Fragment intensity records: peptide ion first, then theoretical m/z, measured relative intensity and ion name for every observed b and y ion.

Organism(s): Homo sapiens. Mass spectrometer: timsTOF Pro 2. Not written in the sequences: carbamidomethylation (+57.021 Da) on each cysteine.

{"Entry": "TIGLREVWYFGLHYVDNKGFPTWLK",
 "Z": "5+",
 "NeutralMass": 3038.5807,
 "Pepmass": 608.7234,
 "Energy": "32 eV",
 "peaks": {"215.139": [39, "b2"], "260.197": [73, "y2"], "545.806": [63, "y9^2"], "547.324": [54, "y4"], "644.377": [100, "y5"], "670.388": [81, "b6"], "769.457": [48, "b7"], "791.445": [92, "y6"], "802.915": [61, "y13^2"], "848.466": [50, "y7"], "868.451": [60, "b14^2"], "887.967": [83, "y15^2"], "955.536": [43, "b8"], "975.499": [53, "b16^2"], "976.561": [62, "y8"], "1032.521": [32, "b17^2"], "1090.604": [54, "y9"], "1205.631": [29, "y10"], "1304.700": [48, "y11"]}}

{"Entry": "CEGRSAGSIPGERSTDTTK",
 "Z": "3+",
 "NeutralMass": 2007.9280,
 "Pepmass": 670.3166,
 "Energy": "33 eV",
 "peaks": {"248.160": [53, "y2"], "349.208": [40, "y3"], "403.167": [100, "b8^2"], "546.270": [71, "y10^2"], "590.235": [49, "b5"], "652.315": [21, "y6"], "805.326": [64, "b8"], "830.871": [77, "b16^2"], "881.395": [67, "b17^2"], "918.410": [36, "b9"], "931.919": [25, "b18^2"], "994.480": [41, "y9"], "1201.527": [53, "b12"]}}

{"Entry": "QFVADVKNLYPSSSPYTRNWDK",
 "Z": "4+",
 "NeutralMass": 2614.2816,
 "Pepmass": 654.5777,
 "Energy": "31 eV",
 "peaks": {"446.240": [23, "b4"], "562.262": [17, "y4"], "583.783": [25, "y9^2"], "627.299": [19, "y10^2"], "660.335": [9, "b6"], "670.815": [24, "y11^2"], "719.341": [100, "y12^2"], "788.430": [15, "b7"], "800.873": [34, "y13^2"], "819.411": [10, "y6"], "857.415": [13, "y14^2"], "914.437": [4, "y15^2"], "982.474": [11, "y7"], "1015.557": [14, "b9"], "1079.527": [16, "y8"], "1178.620": [10, "b10"], "1253.591": [18, "y10"], "1437.676": [5, "y12"]}}

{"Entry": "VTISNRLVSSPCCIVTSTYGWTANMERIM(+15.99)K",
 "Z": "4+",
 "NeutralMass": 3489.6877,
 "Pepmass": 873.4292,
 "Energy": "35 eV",
 "peaks": {"336.195": [74, "b6^2"], "401.239": [76, "b4"], "485.788": [69, "b9^2"], "515.282": [58, "b5"], "657.845": [82, "b12^2"], "671.383": [37, "b6"], "692.376": [29, "y5"], "737.861": [70, "b13^2"], "758.358": [58, "y12^2"], "784.468": [64, "b7"], "794.403": [52, "b14^2"], "808.882": [38, "y13^2"], "823.416": [64, "y6"], "843.937": [100, "b15^2"], "852.398": [98, "y14^2"], "883.536": [43, "b8"], "902.921": [33, "y15^2"], "952.456": [81, "y16^2"], "970.568": [60, "b9"], "1008.998": [83, "y17^2"], "1057.600": [82, "b10"], "1089.013": [85, "y18^2"], "1098.543": [47, "b20^2"], "1154.653": [44, "b11"], "1169.028": [94, "y19^2"], "1217.555": [51, "y20^2"], "1304.587": [67, "y22^2"], "1314.683": [60, "b12"], "1352.645": [47, "y11"]}}

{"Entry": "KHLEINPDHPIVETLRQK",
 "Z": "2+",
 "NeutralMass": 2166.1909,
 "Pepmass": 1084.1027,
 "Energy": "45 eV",
 "peaks": {"621.372": [81, "b5"], "735.415": [54, "b6"], "947.495": [52, "b8"], "1083.652": [64, "y9"], "1084.553": [100, "b9"], "1393.759": [27, "b12"]}}

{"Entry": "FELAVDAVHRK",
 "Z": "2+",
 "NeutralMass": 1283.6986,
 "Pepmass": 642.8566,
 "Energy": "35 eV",
 "peaks": {"277.118": [100, "b2"], "303.214": [24, "y2"], "390.202": [32, "b3"], "440.273": [40, "y3"], "461.239": [35, "b4"], "539.341": [13, "y4"], "560.308": [48, "b5"], "610.378": [20, "y5"], "675.335": [12, "b6"], "725.405": [77, "y6"], "746.372": [19, "b7"], "824.474": [71, "y7"], "845.440": [16, "b8"], "895.511": [57, "y8"], "1008.595": [35, "y9"], "1137.637": [5, "y10"], "1138.600": [21, "b10"]}}

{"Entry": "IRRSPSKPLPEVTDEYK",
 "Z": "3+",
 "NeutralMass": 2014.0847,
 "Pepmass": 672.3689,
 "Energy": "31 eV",
 "peaks": {"257.166": [24, "b4^2"], "310.176": [69, "y2"], "349.209": [70, "b6^2"], "413.256": [36, "b7^2"], "439.219": [31, "y3"], "490.732": [59, "y8^2"], "518.325": [99, "b9^2"], "547.274": [47, "y9^2"], "554.246": [86, "y4"], "566.851": [59, "b10^2"], "595.801": [53, "y10^2"], "631.372": [34, "b11^2"], "655.293": [43, "y5"], "680.907": [26, "b12^2"], "697.410": [24, "b6"], "731.430": [12, "b13^2"], "751.891": [36, "y13^2"], "754.362": [32, "y6"], "788.944": [50, "b14^2"], "825.505": [47, "b7"], "853.465": [100, "b15^2"], "934.997": [59, "b16^2"], "980.457": [5, "y8"], "1035.642": [33, "b9"], "1190.594": [40, "y10"]}}

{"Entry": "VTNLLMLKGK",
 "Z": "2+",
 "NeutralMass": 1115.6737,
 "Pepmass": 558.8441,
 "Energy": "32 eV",
 "peaks": {"315.166": [36, "b3"], "332.229": [43, "y3"], "428.250": [32, "b4"], "445.313": [57, "y4"], "541.334": [15, "b5"], "576.354": [44, "y5"], "672.375": [24, "b6"], "689.438": [100, "y6"], "802.522": [43, "y7"], "913.554": [7, "b8"], "916.565": [100, "y8"], "970.575": [17, "b9"], "1017.612": [41, "y9"]}}

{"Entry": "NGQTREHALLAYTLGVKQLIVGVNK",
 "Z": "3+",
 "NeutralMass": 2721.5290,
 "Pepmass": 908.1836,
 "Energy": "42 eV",
 "peaks": {"634.408": [62, "y12^2"], "728.371": [63, "b13^2"], "742.482": [67, "y7"], "784.913": [55, "b14^2"], "813.423": [100, "b15^2"], "1104.118": [66, "b20^2"], "1120.586": [7, "b10"], "1153.653": [73, "b21^2"], "1182.163": [40, "b22^2"], "1191.623": [68, "b11"], "1602.958": [44, "y15"]}}